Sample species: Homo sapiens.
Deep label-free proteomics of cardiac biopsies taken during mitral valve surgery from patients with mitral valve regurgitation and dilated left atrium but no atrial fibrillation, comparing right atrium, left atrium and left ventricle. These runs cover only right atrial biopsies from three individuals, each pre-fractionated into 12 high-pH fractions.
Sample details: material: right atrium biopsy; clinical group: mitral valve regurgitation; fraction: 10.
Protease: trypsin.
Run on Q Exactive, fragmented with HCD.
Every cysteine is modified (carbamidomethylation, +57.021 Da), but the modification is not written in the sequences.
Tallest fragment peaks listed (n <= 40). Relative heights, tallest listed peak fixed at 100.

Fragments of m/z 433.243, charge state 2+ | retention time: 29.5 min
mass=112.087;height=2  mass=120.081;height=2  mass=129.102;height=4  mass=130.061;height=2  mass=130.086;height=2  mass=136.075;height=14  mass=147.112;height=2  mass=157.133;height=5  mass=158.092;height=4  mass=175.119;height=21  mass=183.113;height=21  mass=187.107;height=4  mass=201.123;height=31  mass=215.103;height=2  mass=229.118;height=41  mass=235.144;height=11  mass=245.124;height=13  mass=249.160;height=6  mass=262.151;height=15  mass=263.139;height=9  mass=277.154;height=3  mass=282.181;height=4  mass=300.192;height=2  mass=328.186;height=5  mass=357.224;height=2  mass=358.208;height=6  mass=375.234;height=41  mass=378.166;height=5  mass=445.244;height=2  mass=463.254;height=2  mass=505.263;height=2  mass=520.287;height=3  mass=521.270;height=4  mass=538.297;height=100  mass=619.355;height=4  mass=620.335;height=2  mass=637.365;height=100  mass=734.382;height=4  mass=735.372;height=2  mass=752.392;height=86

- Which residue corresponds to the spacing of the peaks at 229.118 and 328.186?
  Here the gap is 99.068, a match for valine (V) with its residue mass of 99.068.

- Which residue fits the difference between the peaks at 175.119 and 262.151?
  Gap 87.032: serine (S), residue mass 87.032.

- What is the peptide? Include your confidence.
  LDVYISR
Match probability: 0.99

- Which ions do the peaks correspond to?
  112.087 -> immonium R-NH3, 136.075 -> immonium Y, 158.092 -> y(1)-NH3, 175.119 -> y(1), 187.107 -> internal-DV-CO, 201.123 -> a(2), 215.103 -> internal-DV, 229.118 -> b(2), 235.144 -> internal-VY-CO, 245.124 -> y(2)-NH3, 249.160 -> internal-YI-CO, 262.151 -> y(2), 263.139 -> internal-VY, 277.154 -> internal-YI, 300.192 -> a(3), 328.186 -> b(3), 357.224 -> y(3)-H2O, 358.208 -> y(3)-NH3, 375.234 -> y(3), 378.166 -> internal-DVY, 463.254 -> internal-VYIS, 520.287 -> y(4)-H2O, 521.270 -> y(4)-NH3, 538.297 -> y(4), 619.355 -> y(5)-H2O, 620.335 -> y(5)-NH3, 637.365 -> y(5), 734.382 -> y(6)-H2O, 735.372 -> y(6)-NH3, 752.392 -> y(6)

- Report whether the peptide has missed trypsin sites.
  None were missed.

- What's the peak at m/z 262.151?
  The ion observed at m/z 262.151 is y(2). It represents the last 2 residues (SR), charge 1+.

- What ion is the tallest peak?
  m/z: 637.365 | Ion: y(5) | Description: the last 5 residues (VYISR), charge 1+

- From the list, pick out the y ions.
  y1, y2, y3, y4, y5 and y6.